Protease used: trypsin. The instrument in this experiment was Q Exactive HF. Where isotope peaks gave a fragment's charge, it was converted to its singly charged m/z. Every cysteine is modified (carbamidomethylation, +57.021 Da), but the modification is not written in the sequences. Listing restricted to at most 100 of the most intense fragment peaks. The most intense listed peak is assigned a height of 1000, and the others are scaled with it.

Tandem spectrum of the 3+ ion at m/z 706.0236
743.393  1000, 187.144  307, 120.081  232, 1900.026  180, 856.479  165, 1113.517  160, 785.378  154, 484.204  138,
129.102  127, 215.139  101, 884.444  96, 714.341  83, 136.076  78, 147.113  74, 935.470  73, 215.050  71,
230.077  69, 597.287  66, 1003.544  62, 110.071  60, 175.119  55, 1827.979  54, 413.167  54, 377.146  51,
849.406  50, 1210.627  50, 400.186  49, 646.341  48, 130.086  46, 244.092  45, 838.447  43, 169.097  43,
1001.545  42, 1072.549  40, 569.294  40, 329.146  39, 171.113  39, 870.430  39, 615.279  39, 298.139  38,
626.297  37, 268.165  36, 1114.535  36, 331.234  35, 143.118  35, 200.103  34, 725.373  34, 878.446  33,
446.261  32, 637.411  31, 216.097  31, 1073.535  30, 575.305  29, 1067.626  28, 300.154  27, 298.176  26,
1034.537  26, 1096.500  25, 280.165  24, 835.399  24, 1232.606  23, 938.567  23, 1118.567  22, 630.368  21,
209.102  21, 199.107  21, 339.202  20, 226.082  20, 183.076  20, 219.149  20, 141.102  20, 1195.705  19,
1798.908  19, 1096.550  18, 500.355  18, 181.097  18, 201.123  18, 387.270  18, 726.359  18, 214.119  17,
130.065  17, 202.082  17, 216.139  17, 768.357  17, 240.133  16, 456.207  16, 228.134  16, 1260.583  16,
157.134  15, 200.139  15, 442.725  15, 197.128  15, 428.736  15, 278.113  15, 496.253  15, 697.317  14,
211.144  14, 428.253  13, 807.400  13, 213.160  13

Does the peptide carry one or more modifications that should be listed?
Nope.

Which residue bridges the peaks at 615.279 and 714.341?
Delta = 99.062; match: valine (V) (residue mass 99.068).

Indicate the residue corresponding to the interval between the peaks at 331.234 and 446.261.
The distance between the peaks is 115.027, which fits the residue mass of aspartate (D), 115.027.

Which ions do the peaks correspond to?
147.11 -> y1 +K, 331.23 -> y3 +AI, 446.26 -> y4 +D, 575.31 -> y5 +E, 646.34 -> y6 +A, 743.39 -> y7 +P, 856.48 -> y8 +L, 428.74 -> y8++, 1003.54 -> y9 +F, 1118.57 -> y10 +D, 1232.61 -> y11 +N, 244.09 -> b2 +NE, 615.28 -> b5 +NKE, 714.34 -> b6 +V, 785.38 -> b7 +A, 884.44 -> b8 +V, 442.73 -> b8++, 1113.52 -> b10 +ND, 1260.58 -> b11 +F, 129.10 -> y1-H2O, 130.09 -> y1-NH3, 428.25 -> y4-H2O, 726.36 -> y7-NH3, 807.40 -> y15-NH3++, 226.08 -> b2-H2O, 697.32 -> b6-NH3, 768.36 -> b7-NH3, 1096.50 -> b10-NH3, 216.10 -> a2, 141.10 -> int(PA-CO), 143.12 -> int(VA-CO), 169.10 -> int(PA), 171.11 -> int(VA), 202.08 -> int(ND-CO), 211.14 -> int(LP), 214.12 -> int(VN), 230.08 -> int(ND), 298.14 -> int(PAE), 300.15 -> int(EVA), 329.15 -> int(VND), 377.15 -> int(NDF), 413.17 -> int(PAED), 484.20 -> int(PAEDA), 597.29 -> int(PAEDAI), 120.08 -> Imm-F

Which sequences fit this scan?
NENKEVAVNDFLPAEDAIK
Conf.: 0.99

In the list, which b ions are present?
b2, b5, b6, b7, b8, b10 and b11.